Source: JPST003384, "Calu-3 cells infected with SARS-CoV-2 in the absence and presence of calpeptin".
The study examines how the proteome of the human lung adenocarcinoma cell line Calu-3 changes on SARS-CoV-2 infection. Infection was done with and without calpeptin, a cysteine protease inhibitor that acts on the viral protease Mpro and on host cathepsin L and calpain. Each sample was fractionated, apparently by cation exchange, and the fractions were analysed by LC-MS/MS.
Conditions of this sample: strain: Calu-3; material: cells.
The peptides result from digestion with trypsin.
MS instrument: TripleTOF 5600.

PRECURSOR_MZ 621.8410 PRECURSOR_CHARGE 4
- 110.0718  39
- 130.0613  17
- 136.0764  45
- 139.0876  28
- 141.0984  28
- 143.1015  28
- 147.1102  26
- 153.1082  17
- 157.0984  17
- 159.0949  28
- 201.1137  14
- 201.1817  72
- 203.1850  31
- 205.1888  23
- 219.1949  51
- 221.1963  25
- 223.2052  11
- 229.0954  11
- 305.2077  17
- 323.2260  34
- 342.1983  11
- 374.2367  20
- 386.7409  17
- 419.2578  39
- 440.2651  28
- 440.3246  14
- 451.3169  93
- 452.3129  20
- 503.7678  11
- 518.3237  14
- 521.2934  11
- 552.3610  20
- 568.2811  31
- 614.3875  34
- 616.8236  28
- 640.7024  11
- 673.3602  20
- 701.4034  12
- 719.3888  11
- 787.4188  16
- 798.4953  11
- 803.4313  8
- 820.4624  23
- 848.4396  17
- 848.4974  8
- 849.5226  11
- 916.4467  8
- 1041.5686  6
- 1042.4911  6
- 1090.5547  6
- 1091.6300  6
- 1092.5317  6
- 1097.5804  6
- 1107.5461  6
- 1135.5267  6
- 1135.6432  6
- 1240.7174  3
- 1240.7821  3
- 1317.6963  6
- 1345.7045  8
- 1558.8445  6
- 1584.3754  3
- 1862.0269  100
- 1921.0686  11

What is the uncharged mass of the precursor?
From (m/z − 1.00728) × 4 we get 2483.335 Da.

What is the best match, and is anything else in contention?
1. [+304.2054]-RLMDGEEPLPMLPSYK[+304.2054] (almost certain)

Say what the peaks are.
imm(Y) = 136.0764 | y3-18(2+) = 342.1983 | y1 = 451.3169 | b6(2+) = 503.7678 | b7(2+) = 568.2811 | y2 = 614.3875 | b8(2+) = 616.8236 | b9(2+) = 673.3602 | y3 = 701.4034 | b11(2+) = 787.4188 | b4-17 = 803.4313 | b4 = 820.4624 | b9 = 1345.7045

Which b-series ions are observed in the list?
b4, b6, b7, b8, b9 and b11.

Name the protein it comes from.
DNA topoisomerase 2-alpha (TOP2A, P11388), residues 878 to 893.

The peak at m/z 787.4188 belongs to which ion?
m/z: 787.4188 | Ion: b11(2+) | Description: the first 11 residues (RLMDGEEPLPM), charge 2+